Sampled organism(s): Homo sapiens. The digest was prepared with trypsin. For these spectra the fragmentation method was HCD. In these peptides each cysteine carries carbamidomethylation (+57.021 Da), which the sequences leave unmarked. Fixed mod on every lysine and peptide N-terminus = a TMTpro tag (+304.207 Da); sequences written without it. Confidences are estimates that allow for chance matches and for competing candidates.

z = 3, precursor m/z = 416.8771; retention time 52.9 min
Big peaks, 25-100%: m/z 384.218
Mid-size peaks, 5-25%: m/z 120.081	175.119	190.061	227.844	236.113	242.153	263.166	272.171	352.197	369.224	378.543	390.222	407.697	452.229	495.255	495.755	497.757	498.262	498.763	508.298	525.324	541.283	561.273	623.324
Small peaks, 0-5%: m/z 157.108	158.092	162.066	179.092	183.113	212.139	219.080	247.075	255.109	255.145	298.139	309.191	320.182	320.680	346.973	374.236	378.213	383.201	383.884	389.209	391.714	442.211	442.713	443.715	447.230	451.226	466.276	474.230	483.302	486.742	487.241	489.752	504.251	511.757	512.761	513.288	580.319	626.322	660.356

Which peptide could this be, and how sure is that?
S[+79.9663]HDRPPR
Certainty: 99%
Not ruled out: none in contention

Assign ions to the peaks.
y1 +R: 175.119
y2 +P: 272.171
y3 +P: 369.224
y4 +R: 525.324
y4(2+): 263.166
y5(2+) +D: 320.680
y6(2+) +H: 389.209
y1-H2O: 157.108
y1-NH3: 158.092
y2-NH3: 255.145
y3-NH3: 352.197
y4-NH3: 508.298
y5-NH3: 623.324
b3-H3PO4: 626.322
b4-H3PO4(2+): 391.714
p-H3PO4(3+): 384.218